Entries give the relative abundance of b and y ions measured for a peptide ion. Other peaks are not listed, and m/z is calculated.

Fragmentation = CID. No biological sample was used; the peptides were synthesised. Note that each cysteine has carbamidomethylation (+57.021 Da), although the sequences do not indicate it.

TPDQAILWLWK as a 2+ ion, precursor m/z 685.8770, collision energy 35
199.11 40 b2
314.13 120 b3
333.19 420 y2
429.77 10 y6++
442.19 190 b4
446.28 500 y3
513.23 250 b5
529.31 20 y8++
586.83 60 y9++
626.31 350 b6
632.36 959 y4
635.35 869 y10++
739.40 230 b7
745.44 999 y5
858.52 809 y6
925.48 210 b8
929.56 849 y7
1038.56 280 b9
1057.62 300 y8
1172.65 370 y9
1224.64 140 b10
1269.70 20 y10

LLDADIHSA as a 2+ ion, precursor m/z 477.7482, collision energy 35
227.18 290 b2
314.15 40 y3
342.20 90 b3
413.24 40 b4
421.21 20 y8++
427.23 60 y4
433.22 60 b8++
528.27 50 b5
542.26 70 y5
613.29 100 y6
641.35 20 b6
728.32 999 y7
778.41 20 b7
841.41 40 y8

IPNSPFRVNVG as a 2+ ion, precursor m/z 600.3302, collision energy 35
211.14 20 b2
289.15 10 y3
325.19 20 b3
394.72 60 y7++
412.22 90 b4
495.26 20 y9++
513.28 210 b9++
544.32 999 y5
562.81 270 b10++
656.34 10 b6
691.39 30 y6
788.44 440 y7
812.44 40 b7
875.47 170 y8
911.51 60 b8
989.52 180 y9
1025.55 60 b9
1086.57 50 y10

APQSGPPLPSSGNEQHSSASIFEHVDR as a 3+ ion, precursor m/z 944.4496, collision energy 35
384.19 20 b4
441.21 60 b5
526.27 60 y4
655.32 30 y5
692.83 30 y12++
748.40 140 b8
756.86 20 y13++
792.87 30 b16++
802.38 80 y6
821.38 20 y14++
836.39 40 b17++
845.45 20 b9
878.41 10 y15++
879.91 30 b18++
906.92 30 y16++
915.47 130 y7
932.48 80 b10
950.43 10 y17++
993.95 20 y18++
1002.50 70 y8
1015.48 20 b21++
1042.47 639 y19++
1073.54 50 y9
1099.02 30 y20++
1147.54 120 y21++
1153.54 30 b23++
1160.57 70 y10
1190.58 10 b13
1196.07 999 y22++
1222.07 30 b24++
1224.58 330 y23++
1247.60 90 y11
1268.10 350 y24++
1271.60 20 b25++
1319.62 30 b14
1329.11 80 b26++
1332.13 20 y25++
1384.66 30 y12
1447.68 20 b15

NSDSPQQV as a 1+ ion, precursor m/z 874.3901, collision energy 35
374.20 20 y3
404.14 30 b4
471.26 999 y4
501.19 20 b5
558.29 230 y5
629.25 120 b6
673.32 70 y6
757.31 390 b7
760.35 70 y7

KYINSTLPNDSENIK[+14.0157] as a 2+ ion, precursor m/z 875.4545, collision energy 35
388.26 60 y3
405.25 30 b3
410.73 10 b7++
519.29 20 b4
522.27 10 y9++
604.33 190 y5
606.32 10 b5
673.33 20 y12++
681.83 10 b12++
707.37 60 b6
719.36 30 y6
729.88 20 y13++
738.85 10 b13++
795.39 120 b14++
811.41 140 y14++
820.46 320 b7
833.40 40 y7
930.45 999 y8
1031.55 20 b9
1043.54 210 y9
1144.58 140 y10
1146.58 110 b10
1231.62 100 y11
1345.66 140 y12
1362.65 20 b12
1458.74 90 y13
1589.78 30 b14
1621.81 20 y14

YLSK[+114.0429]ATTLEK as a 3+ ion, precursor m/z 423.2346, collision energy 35
147.11 20 y1
245.65 20 y4++
276.16 30 y2
277.15 260 b2
296.17 50 y5++
303.67 50 b4++
339.18 90 b5++
364.19 30 b3
389.24 150 y3
440.23 20 b7++
452.76 30 y7++
490.29 150 y4
496.77 999 b8++
552.82 70 y9++
561.30 40 b9++
591.33 130 y5
606.32 20 b4
662.37 60 y6
677.36 30 b5

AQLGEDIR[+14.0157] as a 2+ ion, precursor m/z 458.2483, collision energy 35
189.13 40 y1
200.10 470 b2
302.22 190 y2
313.19 290 b3
358.70 20 y6++
370.21 30 b4
417.25 60 y3
422.73 40 y7++
499.25 20 b5
546.29 50 y4
603.31 649 y5
614.28 130 b6
716.39 999 y6
727.36 30 b7

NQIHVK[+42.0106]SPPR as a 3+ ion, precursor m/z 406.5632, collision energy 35
185.12 10 y3++
243.11 150 b2
313.68 20 y5++
356.19 30 b3
363.22 60 y6++
369.22 80 y3
381.72 70 b6++
431.75 150 y7++
456.26 140 y4
488.29 999 y8++
493.25 20 b4
552.32 40 y9++
592.32 10 b5
725.43 20 y6